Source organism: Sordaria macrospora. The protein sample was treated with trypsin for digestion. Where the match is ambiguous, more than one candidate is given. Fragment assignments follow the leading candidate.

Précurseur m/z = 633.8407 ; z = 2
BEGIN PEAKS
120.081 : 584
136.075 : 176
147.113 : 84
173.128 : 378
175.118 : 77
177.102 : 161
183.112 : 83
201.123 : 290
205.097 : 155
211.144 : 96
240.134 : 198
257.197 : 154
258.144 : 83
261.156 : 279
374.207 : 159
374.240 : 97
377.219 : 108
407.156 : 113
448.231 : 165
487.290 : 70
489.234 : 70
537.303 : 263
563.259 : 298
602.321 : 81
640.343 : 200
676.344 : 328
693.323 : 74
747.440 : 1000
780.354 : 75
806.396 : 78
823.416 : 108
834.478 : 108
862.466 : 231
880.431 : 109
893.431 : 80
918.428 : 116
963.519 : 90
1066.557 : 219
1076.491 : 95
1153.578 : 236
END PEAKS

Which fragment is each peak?
y1 +K = 147.113; y2 +N = 261.156; y3 +I = 374.240; y4 +Y = 537.303; y6 +PL = 747.440; y7 +D = 862.466; y9 +GF = 1066.557; b2 +LS = 201.123; b3 +G = 258.144; b2-H2O = 183.112; b3-H2O = 240.134; a2 = 173.128; int GF-CO = 177.102; int GF = 205.097; int PL = 211.144; int PLY = 374.207; int SGFD = 407.156; int PLYI = 487.290; int DPLY = 489.234; Imm-F = 120.081; Imm-Y = 136.075

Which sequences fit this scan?
LSGFDPLYINK
Conf.: 0.99